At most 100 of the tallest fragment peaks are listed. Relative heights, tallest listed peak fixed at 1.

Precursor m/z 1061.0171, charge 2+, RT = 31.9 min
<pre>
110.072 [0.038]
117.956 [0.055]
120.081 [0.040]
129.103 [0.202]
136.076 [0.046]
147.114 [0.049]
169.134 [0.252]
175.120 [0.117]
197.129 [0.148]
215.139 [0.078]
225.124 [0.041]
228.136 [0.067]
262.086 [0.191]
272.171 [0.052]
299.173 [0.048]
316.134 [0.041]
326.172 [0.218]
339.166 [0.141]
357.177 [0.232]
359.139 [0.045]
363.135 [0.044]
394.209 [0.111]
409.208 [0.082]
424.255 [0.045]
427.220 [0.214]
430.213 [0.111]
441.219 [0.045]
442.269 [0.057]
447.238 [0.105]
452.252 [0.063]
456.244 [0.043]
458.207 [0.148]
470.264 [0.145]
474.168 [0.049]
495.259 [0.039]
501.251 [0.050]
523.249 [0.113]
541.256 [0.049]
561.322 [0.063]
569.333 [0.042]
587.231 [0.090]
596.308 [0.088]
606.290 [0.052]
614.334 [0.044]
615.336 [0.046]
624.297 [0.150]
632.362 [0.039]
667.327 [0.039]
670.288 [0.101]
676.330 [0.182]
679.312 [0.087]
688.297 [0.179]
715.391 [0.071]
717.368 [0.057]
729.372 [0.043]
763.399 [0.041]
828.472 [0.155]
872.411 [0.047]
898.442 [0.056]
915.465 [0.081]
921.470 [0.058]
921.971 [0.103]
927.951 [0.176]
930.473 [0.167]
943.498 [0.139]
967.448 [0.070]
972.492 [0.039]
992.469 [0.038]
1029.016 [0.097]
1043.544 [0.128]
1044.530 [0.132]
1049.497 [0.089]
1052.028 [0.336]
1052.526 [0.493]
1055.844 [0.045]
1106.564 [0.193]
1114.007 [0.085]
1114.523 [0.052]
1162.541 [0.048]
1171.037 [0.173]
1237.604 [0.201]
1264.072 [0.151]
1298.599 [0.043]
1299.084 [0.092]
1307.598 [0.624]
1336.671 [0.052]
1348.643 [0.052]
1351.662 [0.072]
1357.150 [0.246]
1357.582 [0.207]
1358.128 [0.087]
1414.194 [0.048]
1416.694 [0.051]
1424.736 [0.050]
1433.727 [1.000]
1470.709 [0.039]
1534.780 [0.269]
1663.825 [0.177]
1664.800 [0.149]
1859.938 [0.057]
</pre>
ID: GGM[Oxidation]PVETPVMYDLQNNAIR (0.99)
PTMs: oxidation on M3
Elemental formula: C90H145N25O30S2
Calculated monoisotopic mass: 2120.0031 Da
Precursor error: +7.8 ppm
Matched intensity: 41%
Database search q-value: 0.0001
From protein: Threonine--tRNA ligase (thrS, Q6M057)
Location: 246-264
Taxon: Methanococcus maripaludis
Order not shown by the fragments: G1-M3, Q14-I18
Fragment matches: [(175.12, "y1 +R"), (715.39, "y6"), (828.47, "y7 +L"), (943.50, "y8 +D"), (1106.56, "y9 +Y"), (1237.60, "y10 +M"), (1336.67, "y11 +V"), (1433.73, "y12 +P"), (717.37, "y12 2+"), (1534.78, "y13 +T"), (1663.83, "y14 +E"), (1859.94, "y16 +PV"), (930.47, "y16 2+"), (262.09, "b3 +GGM[Oxidation]"), (359.14, "b4 +P"), (458.21, "b5 +V"), (688.30, "b7 +ET"), (1416.69, "y12-NH3"), (921.47, "y16-H2O 2+"), (394.21, "b5-CH4SO"), (624.30, "b7-CH4SO"), (670.29, "b7-H2O"), (1114.52, "b11-CH4SO"), (1470.71, "b14-CH4SO"), (430.21, "a5"), (1029.02, "precursor-CH4SO 2+"), (299.17, "int NAI"), (326.17, "int PVE"), (357.18, "int DLQ"), (427.22, "int PVET"), (136.08, "immonium Y"), (921.97, "y16-H2O 2+ M+1")]

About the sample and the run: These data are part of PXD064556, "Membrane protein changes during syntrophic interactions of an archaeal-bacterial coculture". Species listed for the study: Nitratidesulfovibrio vulgaris str. Hildenborough and Methanococcus maripaludis S2. Protease for the digest: trypsin. Instrument: Orbitrap Exploris 480 (fragmentation by HCD).